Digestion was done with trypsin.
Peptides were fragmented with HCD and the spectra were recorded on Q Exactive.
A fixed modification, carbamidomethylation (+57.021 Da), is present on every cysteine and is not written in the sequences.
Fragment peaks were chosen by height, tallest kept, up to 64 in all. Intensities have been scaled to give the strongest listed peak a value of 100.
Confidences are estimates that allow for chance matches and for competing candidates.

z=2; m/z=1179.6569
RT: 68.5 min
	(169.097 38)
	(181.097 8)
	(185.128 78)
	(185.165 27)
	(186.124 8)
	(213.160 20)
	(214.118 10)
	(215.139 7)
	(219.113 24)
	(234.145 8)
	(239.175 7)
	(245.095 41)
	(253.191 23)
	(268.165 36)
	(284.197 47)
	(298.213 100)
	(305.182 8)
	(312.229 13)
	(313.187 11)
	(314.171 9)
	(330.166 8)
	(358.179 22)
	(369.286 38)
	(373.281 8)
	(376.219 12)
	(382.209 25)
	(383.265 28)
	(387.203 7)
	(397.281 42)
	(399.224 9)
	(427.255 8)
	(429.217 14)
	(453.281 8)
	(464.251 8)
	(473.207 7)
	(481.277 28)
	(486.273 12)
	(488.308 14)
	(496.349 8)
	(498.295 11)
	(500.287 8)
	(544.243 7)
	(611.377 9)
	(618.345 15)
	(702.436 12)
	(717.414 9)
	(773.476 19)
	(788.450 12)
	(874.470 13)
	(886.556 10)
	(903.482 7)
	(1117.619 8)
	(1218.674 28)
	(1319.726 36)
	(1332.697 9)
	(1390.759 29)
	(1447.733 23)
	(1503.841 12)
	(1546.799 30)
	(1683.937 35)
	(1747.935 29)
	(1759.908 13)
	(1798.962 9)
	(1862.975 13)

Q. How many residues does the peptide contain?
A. It contains 23 residues.

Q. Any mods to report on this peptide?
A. Affirmative: oxidation on M8.

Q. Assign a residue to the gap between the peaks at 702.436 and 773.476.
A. For a gap of 71.040, the match is alanine (A), with residue mass 71.037.

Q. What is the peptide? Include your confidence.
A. IALVVDPM[Oxidation]LATGGSMIATLDLLK [confident]

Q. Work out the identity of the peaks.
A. b3 = 298.21, b2 = 185.13, internal-ALV = 284.20, b4 = 397.28, a4 = 369.29, y13 = 1319.73, y17-CH4SO = 1683.94, y17 = 1747.94, y14 = 1390.76, internal-ALVV = 383.27, y12 = 1218.67, internal-PM[Oxidation]L = 358.18, y7 = 773.48, internal-PM[Oxidation]LA = 429.22, y4 = 488.31, y18 = 1862.98, y17 2+ = 874.47, internal-LVV = 312.23, y6 = 702.44, y15 = 1503.84, y8 = 886.56, internal-VVD = 314.17, b6 = 611.38, y18-CH4SO = 1798.96, b5 = 496.35, y3 = 373.28, internal-LVVD = 427.26, internal-TLD = 330.17, internal-DPM[Oxidation]L = 473.21

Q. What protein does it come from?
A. Uracil phosphoribosyltransferase (upp, B6EJU2), residues 125 to 147.

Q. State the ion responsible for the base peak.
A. The annotation at m/z 298.213 is b3, which stands for the first 3 residues (IAL), charge 1+.